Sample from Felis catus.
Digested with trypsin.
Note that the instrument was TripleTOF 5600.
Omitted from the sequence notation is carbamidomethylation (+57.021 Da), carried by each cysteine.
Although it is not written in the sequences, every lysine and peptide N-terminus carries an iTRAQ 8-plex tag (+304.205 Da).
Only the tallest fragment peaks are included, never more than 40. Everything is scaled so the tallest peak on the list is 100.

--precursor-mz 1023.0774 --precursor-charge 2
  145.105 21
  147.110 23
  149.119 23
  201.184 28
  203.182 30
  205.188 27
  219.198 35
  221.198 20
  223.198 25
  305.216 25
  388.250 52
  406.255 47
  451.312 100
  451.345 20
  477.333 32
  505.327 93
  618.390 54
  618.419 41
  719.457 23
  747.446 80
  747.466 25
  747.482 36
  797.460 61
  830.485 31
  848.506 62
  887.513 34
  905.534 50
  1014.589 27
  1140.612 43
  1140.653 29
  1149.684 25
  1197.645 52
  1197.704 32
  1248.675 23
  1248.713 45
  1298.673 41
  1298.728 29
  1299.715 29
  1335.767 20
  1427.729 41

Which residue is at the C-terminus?
K = lysine.

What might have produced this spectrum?
TVLETGPFVSCVK
Estimated probability: 99%
Not ruled out: nothing close

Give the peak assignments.
406.255 = b1+, 451.312 = y1+, 477.333 = a2+, 505.327 = b2+, 618.419 = b3+, 719.457 = a4+, 747.446 = b4+, 797.460 = y4+, 830.485 = b5-H2O+, 848.506 = b5+, 887.513 = b6-H2O+, 905.534 = b6+, 1140.653 = y7+, 1197.645 = y8+, 1248.713 = b9+, 1298.728 = y9+, 1335.767 = b10+, 1427.729 = y10+

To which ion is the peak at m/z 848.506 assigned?
Assignment for m/z 848.506: b5+, i.e. the first 5 residues (TVLET), charge 1+.

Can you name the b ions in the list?
b1, b2, b3, b4, b5, b6, b9 and b10.

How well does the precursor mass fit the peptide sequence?
That is an error of -4.2 ppm, since the calculated m/z is 1023.0817.